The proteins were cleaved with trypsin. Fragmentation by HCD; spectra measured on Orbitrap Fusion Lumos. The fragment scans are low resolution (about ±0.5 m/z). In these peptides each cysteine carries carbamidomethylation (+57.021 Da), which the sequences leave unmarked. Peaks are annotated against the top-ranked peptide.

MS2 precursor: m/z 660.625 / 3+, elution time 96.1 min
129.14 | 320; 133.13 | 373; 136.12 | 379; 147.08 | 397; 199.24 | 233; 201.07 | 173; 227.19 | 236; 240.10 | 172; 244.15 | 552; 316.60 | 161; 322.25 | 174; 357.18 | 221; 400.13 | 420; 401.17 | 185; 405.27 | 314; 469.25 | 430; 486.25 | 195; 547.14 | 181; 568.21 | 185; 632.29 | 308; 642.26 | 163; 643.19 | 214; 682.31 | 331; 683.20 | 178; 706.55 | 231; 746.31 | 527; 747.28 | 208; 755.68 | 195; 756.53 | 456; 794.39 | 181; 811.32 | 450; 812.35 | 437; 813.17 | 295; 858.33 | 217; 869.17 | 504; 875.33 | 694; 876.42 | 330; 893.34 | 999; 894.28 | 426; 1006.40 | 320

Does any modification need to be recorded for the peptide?
Yes (cyclisation to pyroglutamate on the N-terminus and oxidation on M14).

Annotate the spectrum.
136.12 [Imm-Y], 240.10 [b2], 316.60 [y4^2], 322.25 [y2], 400.13 [b3], 469.25 [y3], 632.29 [y4], 746.31 [y5], 747.28 [y5 isotope], 756.53 [b12^2], 858.33 [y6-NH3], 875.33 [y6], 876.42 [y6 isotope], 893.34 [b7], 894.28 [b7 isotope], 1006.40 [b8]

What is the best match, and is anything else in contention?
[Gln->pyro-Glu]-QQCYSKDIVENYFM[Oxidation]R
Estimated confidence: very high, 99%

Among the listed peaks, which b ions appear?
b2, b3, b7, b8 and b12.

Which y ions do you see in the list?
y2, y3, y4, y5 and y6.

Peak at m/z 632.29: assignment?
It is y4 at m/z 632.29: the last 4 residues (YFMR), charge 1+.